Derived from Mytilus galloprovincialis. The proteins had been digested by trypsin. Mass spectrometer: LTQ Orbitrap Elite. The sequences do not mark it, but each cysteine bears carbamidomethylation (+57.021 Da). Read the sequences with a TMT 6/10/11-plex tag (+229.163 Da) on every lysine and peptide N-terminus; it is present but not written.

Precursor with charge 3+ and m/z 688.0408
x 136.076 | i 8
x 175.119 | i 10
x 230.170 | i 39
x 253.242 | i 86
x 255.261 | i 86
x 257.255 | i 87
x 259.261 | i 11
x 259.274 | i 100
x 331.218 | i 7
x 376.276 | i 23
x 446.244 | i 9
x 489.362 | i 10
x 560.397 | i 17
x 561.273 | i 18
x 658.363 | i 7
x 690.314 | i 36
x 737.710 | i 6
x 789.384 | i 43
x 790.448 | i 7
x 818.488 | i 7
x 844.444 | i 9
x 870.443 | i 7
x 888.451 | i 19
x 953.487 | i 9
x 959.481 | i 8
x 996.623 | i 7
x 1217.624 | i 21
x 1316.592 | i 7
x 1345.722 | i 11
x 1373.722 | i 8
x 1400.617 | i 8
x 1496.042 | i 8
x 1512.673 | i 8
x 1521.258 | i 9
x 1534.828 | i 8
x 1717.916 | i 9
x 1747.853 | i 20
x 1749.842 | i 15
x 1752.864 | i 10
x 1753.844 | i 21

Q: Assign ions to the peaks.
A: 376.28 -> y1 +K, 489.36 -> y2 +I, 560.40 -> y3 +A, 818.49 -> y5 +EE, 331.22 -> b1 +T, 446.24 -> b2 +D, 561.27 -> b3 +D, 690.31 -> b4 +E, 789.38 -> b5 +V, 888.45 -> b6 +V, 959.48 -> b7 +A, 870.44 -> b6-H2O, 230.17 -> tag ion

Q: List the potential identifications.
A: TDDEVVAREEEAIK
Conf.: very strong

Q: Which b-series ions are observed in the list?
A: b1, b2, b3, b4, b5, b6 and b7.

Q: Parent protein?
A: Heat shock protein 90kDa beta (MGAL_10B072105, A0A8B6BR27), residues 48 to 61; number of other genes with the same peptide: 1.